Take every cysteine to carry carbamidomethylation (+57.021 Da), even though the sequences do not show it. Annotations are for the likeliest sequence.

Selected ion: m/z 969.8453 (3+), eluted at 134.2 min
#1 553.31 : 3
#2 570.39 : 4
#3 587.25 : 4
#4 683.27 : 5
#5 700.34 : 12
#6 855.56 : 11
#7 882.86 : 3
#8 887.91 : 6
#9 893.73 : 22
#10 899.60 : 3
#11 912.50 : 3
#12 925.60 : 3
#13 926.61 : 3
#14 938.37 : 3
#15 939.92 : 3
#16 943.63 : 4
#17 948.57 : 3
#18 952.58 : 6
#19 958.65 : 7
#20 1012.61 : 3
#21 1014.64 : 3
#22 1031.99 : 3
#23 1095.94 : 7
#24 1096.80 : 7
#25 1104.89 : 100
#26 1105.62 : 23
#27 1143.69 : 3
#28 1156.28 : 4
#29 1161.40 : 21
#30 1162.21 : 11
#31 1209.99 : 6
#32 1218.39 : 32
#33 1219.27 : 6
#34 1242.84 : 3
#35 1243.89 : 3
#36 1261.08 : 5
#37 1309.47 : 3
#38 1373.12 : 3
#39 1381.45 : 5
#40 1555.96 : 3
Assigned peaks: 899.60 [y7]; 1014.64 [y8 +D]; 1143.69 [y9 +E]; 1242.84 [y10 +V]; 948.57 [y16²⁺]; 1104.89 [y19²⁺ +PTN]; 1161.40 [y20²⁺ +L]; 1218.39 [y21²⁺ +N]; 855.56 [y22³⁺ +K]; 893.73 [y23³⁺ +D]; 587.25 [b5]; 700.34 [b6 +L]; 1012.61 [b9 +PTN]; 1381.45 [b24²⁺]; 683.27 [b6-NH3]; 1243.89 [y10+i]
Possible identities: {"NDDKNLPTNQNVAQLVEDLRLEIQK": "probable, 90%"}
PTMs: none; Formula: C123H207N37O44; Calculated monoisotopic mass: 2906.5098 Da; Explained intensity: 65%; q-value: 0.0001; Protein match: Uncharacterized protein SAV0385 (SAV0385, P60854); Taxon: Staphylococcus aureus

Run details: The sample was prepared from Staphylococcus aureus subsp. aureus str. Newman. Protease for the digest: trypsin. Ions fragmented via CID. MS2 resolution: low (0.5 m/z tolerance).